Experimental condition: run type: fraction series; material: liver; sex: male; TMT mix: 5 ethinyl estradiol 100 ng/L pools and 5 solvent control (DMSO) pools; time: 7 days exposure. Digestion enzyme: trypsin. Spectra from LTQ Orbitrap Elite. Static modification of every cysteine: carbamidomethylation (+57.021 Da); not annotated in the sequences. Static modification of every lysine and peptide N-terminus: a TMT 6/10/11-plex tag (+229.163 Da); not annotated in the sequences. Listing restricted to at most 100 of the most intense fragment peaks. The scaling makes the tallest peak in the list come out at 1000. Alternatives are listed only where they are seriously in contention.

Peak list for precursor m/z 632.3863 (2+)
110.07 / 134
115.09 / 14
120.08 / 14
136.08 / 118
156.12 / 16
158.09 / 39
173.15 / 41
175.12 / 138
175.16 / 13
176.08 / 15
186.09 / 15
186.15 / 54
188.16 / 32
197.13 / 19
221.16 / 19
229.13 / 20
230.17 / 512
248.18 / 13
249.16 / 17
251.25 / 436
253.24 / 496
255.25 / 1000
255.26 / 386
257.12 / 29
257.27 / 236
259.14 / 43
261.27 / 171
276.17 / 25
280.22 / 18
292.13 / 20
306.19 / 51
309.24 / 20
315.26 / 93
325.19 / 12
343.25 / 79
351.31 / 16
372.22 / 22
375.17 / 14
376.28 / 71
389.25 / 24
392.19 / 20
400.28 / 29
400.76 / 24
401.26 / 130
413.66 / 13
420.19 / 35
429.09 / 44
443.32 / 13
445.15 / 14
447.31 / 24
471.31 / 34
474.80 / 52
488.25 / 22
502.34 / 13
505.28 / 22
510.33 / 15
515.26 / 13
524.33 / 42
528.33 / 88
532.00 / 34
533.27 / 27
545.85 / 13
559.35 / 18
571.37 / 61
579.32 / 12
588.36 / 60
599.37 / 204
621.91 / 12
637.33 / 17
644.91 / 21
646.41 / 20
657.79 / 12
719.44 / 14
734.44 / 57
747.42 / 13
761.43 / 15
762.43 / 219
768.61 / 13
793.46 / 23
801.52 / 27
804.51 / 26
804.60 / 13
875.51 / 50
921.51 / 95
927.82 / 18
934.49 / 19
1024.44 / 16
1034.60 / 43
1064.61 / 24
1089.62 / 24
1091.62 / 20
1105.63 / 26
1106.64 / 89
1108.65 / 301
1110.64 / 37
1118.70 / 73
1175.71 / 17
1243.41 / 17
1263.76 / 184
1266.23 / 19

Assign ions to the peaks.
- immonium Y, 136.08
- y1-NH3, 158.09
- y1, 175.12
- tag ion, 230.17
- y2-NH3, 259.14
- y2, 276.17
- a1, 315.26
- b1, 343.25
- y3-NH3, 372.22
- y3, 389.25
- b2, 400.28
- a3, 443.32
- b3, 471.31
- y4, 502.34
- b4, 528.33
- a5, 571.37
- b5, 599.37
- a6, 734.44
- b6, 762.43
- y7, 793.46
- b7, 875.51
- y9, 921.51
- p, 1263.76

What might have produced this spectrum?
* IGAGAYILTR - secure, 99%

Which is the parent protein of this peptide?
N-myc downstream regulated 1a (A0A3Q2E1Z3), residues 136 to 145 (other genes whose proteins hold it: 2).

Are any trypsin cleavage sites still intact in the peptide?
No site was missed.